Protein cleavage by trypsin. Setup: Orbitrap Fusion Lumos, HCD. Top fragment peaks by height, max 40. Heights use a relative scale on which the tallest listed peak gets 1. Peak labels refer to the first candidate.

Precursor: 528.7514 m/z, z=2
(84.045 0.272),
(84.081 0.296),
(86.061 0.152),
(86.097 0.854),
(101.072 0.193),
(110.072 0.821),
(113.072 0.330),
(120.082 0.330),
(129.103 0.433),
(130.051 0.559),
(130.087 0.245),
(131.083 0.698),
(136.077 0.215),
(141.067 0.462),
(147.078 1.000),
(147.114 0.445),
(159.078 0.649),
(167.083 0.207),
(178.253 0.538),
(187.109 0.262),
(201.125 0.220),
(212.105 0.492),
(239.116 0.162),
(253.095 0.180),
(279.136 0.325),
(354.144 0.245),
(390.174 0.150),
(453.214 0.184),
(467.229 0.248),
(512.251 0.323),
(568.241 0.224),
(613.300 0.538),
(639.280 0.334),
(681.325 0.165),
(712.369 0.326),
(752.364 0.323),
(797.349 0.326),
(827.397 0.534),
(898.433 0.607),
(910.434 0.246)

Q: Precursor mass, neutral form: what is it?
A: Applying (m/z − 1.00728) × 2 yields 1055.488 Da.

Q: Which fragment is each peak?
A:
m/z 147.078: y1
m/z 86.097: Imm-L/I
m/z 110.072: Imm-H
m/z 131.083: a2
m/z 159.078: b2
m/z 898.433: y8
m/z 130.051: y1-NH3
m/z 613.300: y5
m/z 827.397: y7
m/z 212.105: b3-H2O
m/z 141.067: b2-H2O
m/z 797.349: b8
m/z 712.369: y6
m/z 512.251: y4
m/z 84.045: Imm-Q-NH3
m/z 467.229: int. THDL
m/z 910.434: b9
m/z 354.144: int. THD
m/z 201.125: int. VT
m/z 101.072: Imm-Q
m/z 453.214: int. DVTH
m/z 253.095: int. HD
m/z 239.116: int. TH
m/z 390.174: b8-H2O++

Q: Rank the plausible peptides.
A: GTADVTHDLQ
Certainty: firm, 99%
Competing matches: none in contention